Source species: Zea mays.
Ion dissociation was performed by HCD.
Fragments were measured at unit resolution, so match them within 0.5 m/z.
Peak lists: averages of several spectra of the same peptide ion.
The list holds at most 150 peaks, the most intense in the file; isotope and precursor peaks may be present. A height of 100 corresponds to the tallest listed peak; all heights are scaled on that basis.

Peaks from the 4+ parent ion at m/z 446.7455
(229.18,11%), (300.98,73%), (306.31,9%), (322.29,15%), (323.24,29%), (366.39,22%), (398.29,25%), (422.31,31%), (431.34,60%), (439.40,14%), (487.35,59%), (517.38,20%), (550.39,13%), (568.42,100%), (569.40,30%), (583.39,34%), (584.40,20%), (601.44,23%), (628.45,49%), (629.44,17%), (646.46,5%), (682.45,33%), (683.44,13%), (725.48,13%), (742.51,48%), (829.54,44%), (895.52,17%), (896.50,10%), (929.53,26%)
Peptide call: FRPNINITPYHANVK
Match confidence: high, 90%
Next best: none found
Modifications: none | Bonds covered: 6 of 14 | Stretches of unproven order: F1-I5, T8-P9, A12-K15
Marked peaks: 568.42 (y(5)); 431.34 (y(4)); 487.35 (a(4)); 628.45 (b(5)); 742.51 (b(6)); 569.40 (y(5) 13C); 929.53 (y(8)); 366.39 (y(6)++); 629.44 (b(5) 13C); 725.48 (b(6)-NH3); 550.39 (y(5)-H2O); 229.18 (y(2)-NH3)